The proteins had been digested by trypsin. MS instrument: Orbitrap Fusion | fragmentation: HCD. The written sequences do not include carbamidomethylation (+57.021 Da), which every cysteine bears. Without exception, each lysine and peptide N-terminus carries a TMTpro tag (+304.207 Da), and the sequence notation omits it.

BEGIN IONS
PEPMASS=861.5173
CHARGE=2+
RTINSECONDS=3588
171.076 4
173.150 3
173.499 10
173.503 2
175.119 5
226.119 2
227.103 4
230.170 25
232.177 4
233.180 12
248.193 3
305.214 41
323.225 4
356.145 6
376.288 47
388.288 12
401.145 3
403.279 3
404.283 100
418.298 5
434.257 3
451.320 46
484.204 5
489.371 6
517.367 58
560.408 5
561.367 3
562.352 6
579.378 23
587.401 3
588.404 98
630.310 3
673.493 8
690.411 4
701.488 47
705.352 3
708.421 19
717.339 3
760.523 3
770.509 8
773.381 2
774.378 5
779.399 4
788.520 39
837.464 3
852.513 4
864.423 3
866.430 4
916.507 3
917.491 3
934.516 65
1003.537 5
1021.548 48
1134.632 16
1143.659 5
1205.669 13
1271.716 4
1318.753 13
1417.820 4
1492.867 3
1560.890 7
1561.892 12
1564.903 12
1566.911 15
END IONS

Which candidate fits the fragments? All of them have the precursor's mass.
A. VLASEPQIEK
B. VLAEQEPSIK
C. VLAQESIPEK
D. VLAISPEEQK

Option D. How many b and y ions match? 8 for A, 8 for B, 8 for C and 16 for D.

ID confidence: secure
Annotated peaks:
y1	451.320
y2	579.378
y3	708.421
y4	837.464
y5	934.516
y6	1021.548
y7	1134.632
y8	1205.669
y9	1318.753
b1	404.283
b2	517.367
b3	588.404
b4	701.488
b5	788.520
b8	1143.659
b9	1271.716
y2-H2O	561.367
y2-NH3	562.352
y3-H2O	690.411
y5-H2O	916.507
y5-NH3	917.491
y6-H2O	1003.537
b5-H2O	770.509
a1	376.288
a2	489.371
a3	560.408
a4	673.493
a5	760.523
p-H2O++	852.513
int(PE)	227.103
int(PEE)	356.145
int(PEEQ)	484.204
intact tag	305.214